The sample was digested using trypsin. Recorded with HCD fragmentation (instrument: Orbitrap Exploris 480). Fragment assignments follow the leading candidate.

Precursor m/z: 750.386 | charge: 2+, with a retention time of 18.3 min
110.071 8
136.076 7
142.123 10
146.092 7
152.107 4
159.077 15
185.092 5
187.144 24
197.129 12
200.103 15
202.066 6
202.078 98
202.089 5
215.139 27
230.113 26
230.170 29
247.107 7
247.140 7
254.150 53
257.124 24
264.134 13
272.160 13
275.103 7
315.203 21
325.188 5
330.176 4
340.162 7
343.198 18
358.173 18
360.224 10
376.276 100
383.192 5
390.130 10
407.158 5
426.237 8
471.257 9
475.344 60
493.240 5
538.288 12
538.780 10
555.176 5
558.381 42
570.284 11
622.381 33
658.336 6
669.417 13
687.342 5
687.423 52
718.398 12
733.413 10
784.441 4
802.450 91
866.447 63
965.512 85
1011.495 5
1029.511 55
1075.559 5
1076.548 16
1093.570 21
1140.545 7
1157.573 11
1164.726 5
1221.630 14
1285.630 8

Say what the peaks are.
376.276 y1, 475.344 y2, 622.381 y3, 866.447 y5, 1029.511 y6, 1157.573 y7, 1285.630 y9, 215.139 b2, 272.160 b3, 343.198 b4, 471.257 b5, 558.381 y3-CH4SO, 687.423 y4-CH4SO, 733.413 y4-H2O, 802.450 y5-CH4SO, 965.512 y6-CH4SO, 1011.495 y6-H2O, 1093.570 y7-CH4SO, 1140.545 y7-NH3, 570.284 y7-H2O²⁺, 1221.630 y9-CH4SO, 197.129 b2-H2O, 254.150 b3-H2O, 325.188 b4-H2O, 187.144 a2, 315.203 a4, 159.077 int(TG), 200.103 int(AQ), 230.113 int(TGA), 257.124 int(GAQ), 358.173 int(TGAQ), 407.158 int(QYD), 555.176 int(YDEM[Oxidation]), 136.076 immonium Y, 230.170 tag ion

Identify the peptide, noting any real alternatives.
LTGAQYDEM[Oxidation]VK[TMT6plex] (prob. 99%)

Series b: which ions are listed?
b2, b3, b4 and b5.

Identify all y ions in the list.
y1, y2, y3, y5, y6, y7 and y9.